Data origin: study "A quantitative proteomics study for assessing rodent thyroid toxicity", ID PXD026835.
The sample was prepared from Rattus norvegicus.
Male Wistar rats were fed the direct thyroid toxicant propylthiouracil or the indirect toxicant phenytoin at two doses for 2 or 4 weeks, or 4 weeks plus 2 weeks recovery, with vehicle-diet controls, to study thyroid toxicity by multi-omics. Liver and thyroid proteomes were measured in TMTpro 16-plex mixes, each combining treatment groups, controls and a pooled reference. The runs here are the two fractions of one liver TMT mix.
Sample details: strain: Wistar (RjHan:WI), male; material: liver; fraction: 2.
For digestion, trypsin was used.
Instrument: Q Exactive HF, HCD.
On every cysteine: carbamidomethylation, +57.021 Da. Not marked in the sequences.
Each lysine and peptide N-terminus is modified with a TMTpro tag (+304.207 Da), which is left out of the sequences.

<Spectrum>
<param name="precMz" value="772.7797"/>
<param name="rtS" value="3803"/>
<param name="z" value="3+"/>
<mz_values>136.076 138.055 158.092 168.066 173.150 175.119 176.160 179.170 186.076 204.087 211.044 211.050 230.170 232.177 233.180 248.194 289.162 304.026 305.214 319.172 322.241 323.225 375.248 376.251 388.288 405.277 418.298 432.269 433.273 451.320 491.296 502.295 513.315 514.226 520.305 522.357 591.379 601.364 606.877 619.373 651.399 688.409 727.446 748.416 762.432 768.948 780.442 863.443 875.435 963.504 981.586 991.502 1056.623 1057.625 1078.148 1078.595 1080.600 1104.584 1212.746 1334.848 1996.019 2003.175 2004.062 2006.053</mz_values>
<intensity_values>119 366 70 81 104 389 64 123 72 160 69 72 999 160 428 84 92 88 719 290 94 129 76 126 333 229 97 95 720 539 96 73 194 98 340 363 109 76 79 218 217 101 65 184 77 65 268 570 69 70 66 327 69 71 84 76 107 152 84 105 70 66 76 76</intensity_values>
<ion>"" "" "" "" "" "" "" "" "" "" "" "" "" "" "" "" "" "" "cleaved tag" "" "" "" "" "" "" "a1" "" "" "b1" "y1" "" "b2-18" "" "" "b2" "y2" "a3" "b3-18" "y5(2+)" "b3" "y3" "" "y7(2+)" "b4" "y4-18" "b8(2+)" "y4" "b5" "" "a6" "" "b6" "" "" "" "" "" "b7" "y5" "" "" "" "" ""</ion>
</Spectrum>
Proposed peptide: QSVEDQIKEEAK
Confidence: near certain, 99%
PTMs: only the fixed ones | Elemental formula: C82[13C]21H173N19[15N]6O33 | Intensity explained: 47% | Bond coverage: 11 of 11 | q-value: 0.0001 | Species: Rattus norvegicus | Precursor neutral mass: 2315.317 Da